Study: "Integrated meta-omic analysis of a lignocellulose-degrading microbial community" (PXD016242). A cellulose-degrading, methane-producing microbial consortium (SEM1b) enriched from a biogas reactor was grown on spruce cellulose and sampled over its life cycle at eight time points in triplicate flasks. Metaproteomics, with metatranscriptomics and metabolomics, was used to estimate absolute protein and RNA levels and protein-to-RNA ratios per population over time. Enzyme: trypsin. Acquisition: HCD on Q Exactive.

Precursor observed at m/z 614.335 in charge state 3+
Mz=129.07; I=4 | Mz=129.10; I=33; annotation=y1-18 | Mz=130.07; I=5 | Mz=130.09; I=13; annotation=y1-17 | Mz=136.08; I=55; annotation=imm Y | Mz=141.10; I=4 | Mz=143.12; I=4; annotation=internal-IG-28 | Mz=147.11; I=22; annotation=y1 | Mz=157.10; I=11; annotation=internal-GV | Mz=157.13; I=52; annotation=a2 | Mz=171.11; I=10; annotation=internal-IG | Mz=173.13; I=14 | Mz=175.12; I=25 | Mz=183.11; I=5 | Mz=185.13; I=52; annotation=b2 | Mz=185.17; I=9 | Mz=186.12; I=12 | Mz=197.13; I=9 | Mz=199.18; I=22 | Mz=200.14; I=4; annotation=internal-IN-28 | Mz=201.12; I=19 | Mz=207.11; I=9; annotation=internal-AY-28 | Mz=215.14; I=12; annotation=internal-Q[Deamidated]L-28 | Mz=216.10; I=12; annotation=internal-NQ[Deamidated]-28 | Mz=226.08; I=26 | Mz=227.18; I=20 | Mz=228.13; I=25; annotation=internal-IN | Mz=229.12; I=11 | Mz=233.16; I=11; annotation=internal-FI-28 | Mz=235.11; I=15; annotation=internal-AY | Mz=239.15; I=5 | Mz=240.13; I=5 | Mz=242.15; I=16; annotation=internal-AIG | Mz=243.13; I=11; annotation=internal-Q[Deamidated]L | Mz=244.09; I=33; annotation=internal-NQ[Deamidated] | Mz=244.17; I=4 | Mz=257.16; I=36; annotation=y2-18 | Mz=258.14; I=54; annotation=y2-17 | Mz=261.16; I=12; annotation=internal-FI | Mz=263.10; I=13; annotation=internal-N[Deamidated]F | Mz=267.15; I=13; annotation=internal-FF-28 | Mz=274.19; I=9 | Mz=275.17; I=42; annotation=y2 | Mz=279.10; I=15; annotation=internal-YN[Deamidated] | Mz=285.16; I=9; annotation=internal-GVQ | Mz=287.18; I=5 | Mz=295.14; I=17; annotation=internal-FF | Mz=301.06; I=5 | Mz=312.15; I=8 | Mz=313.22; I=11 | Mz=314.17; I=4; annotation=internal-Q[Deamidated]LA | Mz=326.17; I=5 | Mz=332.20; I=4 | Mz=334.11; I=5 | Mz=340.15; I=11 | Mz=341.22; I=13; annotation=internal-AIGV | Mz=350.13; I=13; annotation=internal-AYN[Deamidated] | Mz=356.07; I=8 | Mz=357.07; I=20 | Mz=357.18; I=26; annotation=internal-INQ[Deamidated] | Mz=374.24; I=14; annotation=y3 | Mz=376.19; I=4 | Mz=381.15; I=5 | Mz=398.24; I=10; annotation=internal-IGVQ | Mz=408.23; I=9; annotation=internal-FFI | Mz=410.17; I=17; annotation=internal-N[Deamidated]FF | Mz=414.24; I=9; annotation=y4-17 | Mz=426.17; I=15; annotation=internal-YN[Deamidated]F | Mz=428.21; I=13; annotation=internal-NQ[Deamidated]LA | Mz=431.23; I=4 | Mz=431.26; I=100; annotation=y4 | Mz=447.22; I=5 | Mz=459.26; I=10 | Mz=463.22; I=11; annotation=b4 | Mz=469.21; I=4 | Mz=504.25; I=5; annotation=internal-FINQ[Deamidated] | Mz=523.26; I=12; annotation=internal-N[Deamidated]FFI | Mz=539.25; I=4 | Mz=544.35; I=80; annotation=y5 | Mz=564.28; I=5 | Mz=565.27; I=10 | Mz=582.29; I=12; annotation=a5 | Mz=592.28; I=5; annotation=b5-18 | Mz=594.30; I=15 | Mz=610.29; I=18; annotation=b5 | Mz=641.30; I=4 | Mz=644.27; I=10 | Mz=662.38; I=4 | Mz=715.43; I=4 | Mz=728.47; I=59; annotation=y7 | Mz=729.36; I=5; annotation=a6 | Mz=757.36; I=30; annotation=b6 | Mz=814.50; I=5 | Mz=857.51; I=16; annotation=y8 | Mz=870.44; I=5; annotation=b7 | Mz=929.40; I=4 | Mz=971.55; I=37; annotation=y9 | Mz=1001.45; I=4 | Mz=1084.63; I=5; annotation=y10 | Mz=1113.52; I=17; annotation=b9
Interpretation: LAYN[Deamidated]FFINQ[Deamidated]LAIGVQK (95%)
Formula: C88H133N19O24
Matched intensity: 75%
Bond coverage: 12 of 15
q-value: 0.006
Protein: Fe-S oxidoreductase (COPRO5265_1239, B5Y9U8)
Residues: 78-93
Protein's organism: Coprothermobacter proteolyticus
Neutral mass: 1839.983 Da
Order not fixed by the main ion series: L1-A2, Y3-N4, L10-A11